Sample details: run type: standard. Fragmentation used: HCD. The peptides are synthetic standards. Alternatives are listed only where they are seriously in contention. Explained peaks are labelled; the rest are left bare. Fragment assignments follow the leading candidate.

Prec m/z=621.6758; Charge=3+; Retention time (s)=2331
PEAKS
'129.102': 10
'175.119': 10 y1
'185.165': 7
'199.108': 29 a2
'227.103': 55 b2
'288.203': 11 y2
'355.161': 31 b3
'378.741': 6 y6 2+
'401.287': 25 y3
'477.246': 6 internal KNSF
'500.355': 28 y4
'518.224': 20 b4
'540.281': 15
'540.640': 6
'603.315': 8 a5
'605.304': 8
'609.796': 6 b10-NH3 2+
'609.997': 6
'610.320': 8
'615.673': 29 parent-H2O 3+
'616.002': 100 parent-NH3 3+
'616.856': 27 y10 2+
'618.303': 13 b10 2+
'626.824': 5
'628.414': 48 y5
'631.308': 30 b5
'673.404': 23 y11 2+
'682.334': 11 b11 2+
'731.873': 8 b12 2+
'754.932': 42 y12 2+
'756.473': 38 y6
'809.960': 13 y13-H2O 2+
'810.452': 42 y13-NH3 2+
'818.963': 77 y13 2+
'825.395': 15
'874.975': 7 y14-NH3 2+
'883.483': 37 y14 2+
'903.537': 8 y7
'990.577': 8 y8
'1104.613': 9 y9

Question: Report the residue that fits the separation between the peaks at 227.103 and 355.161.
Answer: The separation is 128.058, consistent with glutamine (Q) at residue mass 128.059.

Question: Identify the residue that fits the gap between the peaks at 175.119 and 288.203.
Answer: Peak-to-peak difference 113.084; matches leucine or isoleucine (L/I), residue mass 113.084.

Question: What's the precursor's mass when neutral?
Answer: With 1.00728 as the proton mass, (m/z − 1.00728) × 3 = 1862.006 Da.

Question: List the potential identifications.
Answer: PEQYIKNSFQQVILR 99%

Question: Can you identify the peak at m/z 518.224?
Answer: Peak at m/z 518.224, assigned b4: the first 4 residues (PEQY), charge 1+.

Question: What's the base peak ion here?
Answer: m/z 616.002 is assigned as parent-NH3 3+, that is, the whole peptide after loss of ammonia.

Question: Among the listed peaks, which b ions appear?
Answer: b2, b3, b4, b5, b10, b11 and b12.